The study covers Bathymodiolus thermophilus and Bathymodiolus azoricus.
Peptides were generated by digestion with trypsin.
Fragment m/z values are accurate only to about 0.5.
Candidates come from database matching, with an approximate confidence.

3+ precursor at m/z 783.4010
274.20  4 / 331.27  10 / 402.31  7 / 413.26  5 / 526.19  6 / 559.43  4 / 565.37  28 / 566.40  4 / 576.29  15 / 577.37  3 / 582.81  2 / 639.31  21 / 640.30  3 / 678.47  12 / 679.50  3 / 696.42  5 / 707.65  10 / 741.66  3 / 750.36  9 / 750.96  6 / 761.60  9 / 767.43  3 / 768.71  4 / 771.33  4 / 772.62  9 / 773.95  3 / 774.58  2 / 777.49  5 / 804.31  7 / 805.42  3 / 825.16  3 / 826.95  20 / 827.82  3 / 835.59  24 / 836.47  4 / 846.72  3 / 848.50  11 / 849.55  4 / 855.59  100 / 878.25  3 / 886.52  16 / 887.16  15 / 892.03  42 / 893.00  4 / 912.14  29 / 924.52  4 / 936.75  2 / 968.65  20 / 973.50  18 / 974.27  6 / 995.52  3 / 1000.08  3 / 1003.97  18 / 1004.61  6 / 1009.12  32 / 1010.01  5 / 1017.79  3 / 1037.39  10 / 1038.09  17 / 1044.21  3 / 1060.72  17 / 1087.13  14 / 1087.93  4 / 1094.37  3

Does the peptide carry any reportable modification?
No, none.

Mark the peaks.
- y5, 576.29
- y10++, 582.81
- y13++ +DEL, 761.60
- y14++ +M, 826.95
- y15++ +G, 855.59
- y16++ +L, 912.14
- y17++ +I, 968.65
- y18++ +A, 1003.97
- y19++ +I, 1060.72
- y19+++, 707.65
- b4, 413.26
- b5 +I, 526.19
- b7 +LG, 696.42
- b16++, 887.16
- b19++ +QSV, 1044.21
- b7-H2O, 678.47
- b9-H2O, 924.52
- b6 or y11++, 639.31
- y5 isotope, 577.37
- b7-H2O isotope, 679.50

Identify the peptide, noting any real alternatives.
DIIAILGMDELSEEDKQSVSR [90%]